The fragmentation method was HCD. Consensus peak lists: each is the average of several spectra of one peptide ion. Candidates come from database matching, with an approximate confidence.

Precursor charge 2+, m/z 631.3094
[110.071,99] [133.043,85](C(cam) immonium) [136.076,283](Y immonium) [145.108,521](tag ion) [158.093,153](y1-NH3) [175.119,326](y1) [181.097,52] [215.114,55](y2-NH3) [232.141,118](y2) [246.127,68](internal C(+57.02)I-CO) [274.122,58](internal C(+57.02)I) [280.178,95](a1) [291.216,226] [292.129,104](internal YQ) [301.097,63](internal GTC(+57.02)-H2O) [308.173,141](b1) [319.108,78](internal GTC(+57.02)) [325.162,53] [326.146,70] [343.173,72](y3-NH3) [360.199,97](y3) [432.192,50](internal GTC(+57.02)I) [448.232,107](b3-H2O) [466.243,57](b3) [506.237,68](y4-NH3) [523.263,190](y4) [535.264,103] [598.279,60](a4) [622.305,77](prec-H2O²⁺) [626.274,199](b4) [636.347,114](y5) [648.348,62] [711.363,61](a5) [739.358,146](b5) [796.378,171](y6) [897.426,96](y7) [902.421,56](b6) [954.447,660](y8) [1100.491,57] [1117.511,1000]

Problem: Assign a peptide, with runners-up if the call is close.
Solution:
#1 (+144.10)-YGTC(+57.02)IYQGR: confident

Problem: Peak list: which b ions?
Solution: b1, b3, b4, b5 and b6.